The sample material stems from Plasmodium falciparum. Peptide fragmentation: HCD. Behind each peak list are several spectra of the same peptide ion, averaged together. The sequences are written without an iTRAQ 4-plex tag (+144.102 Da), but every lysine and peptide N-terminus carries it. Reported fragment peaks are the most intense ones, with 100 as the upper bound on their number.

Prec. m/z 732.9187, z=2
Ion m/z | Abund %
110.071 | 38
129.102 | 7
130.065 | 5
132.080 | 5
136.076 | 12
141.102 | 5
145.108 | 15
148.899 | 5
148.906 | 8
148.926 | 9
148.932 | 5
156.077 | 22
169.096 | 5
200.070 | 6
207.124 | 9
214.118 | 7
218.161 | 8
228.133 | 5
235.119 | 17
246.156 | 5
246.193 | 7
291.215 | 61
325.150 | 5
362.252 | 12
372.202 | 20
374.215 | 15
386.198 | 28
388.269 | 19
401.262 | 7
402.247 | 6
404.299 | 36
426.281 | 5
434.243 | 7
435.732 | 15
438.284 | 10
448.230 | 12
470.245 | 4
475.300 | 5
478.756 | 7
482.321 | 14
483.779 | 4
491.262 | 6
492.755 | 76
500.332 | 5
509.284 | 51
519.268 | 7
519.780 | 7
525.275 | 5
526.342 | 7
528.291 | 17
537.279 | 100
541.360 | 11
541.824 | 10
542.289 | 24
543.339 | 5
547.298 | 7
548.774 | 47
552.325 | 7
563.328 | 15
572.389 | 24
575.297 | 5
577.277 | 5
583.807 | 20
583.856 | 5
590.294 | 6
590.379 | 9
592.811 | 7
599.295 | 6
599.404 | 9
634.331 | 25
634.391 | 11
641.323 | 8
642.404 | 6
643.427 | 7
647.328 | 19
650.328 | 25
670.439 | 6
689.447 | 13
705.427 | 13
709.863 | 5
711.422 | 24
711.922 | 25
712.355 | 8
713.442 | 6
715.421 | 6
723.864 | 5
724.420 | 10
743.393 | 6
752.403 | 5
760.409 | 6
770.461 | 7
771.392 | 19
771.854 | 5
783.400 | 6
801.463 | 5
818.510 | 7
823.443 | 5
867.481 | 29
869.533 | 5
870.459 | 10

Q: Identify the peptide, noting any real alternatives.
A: TW[+15.9949]AQLATELK
Certainty: confident, 99%

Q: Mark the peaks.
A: 145.11 (cleaved tag) | 218.16 (a1) | 246.16 (b1) | 291.22 (y1) | 404.30 (y2) | 448.23 (b2) | 519.27 (b3) | 634.39 (y4) | 647.33 (b4) | 705.43 (y5) | 760.41 (b5) | 818.51 (y6)

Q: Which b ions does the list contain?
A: b1, b2, b3, b4 and b5.

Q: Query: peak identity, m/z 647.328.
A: The annotation at m/z 647.328 is b4, which stands for the first 4 residues (TWAQ), charge 1+.

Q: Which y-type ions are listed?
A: y1, y2, y4, y5 and y6.